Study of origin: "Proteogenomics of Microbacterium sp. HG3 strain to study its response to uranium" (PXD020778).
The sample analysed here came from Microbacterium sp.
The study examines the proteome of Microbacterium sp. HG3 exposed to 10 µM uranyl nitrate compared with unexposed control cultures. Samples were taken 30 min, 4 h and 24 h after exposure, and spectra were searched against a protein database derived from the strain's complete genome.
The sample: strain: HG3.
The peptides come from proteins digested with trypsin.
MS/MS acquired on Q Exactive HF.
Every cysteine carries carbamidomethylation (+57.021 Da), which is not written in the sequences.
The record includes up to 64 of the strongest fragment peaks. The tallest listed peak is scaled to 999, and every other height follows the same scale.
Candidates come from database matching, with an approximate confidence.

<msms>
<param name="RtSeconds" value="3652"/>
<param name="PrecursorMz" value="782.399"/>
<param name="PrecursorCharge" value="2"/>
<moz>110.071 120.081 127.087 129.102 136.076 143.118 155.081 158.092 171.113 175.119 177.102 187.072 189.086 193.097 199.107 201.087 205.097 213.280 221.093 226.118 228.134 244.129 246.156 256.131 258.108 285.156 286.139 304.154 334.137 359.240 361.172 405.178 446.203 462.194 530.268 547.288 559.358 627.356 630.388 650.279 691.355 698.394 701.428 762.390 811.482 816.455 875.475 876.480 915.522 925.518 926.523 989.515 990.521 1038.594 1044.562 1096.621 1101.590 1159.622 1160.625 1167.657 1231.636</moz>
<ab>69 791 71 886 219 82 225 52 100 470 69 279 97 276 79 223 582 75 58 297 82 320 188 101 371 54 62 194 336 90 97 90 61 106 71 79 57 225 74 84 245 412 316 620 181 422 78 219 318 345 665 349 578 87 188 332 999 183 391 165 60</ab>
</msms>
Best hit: FGEAGINIAGM(+15.99)QIAR 99%
Mods: oxidation on M11 | Calculated mass: 1562.7875 Da | Matched intensity: 40% | Observed mass: 1562.783 Da
Explained peaks:
m/z 120.08: imm(F)
m/z 762.39: y7
m/z 205.10: b2
m/z 175.12: y1
m/z 698.39: y7-CH4SO
m/z 258.11: int GEA
m/z 989.52: y9
m/z 925.52: y9-CH4SO
m/z 334.14: b3
m/z 691.36: y6
m/z 627.36: y6-CH4SO
m/z 246.16: y2
m/z 1159.62: y11
m/z 811.48: y8-CH4SO
m/z 462.19: b5
m/z 359.24: y3
m/z 405.18: b4
m/z 875.48: y8
m/z 177.10: a2
m/z 446.20: int GM(+15.99)QI
m/z 285.16: int GIN
m/z 158.09: y1-NH3
Probable second peptide in the scan: GYDKGEVDAALSALR (2+, m/z 782.90): b2 221.09, y5 559.36, y6 630.39, b6 650.28, y7 701.43, y8 816.46, y9 915.52, y10 1044.56, y11 1101.59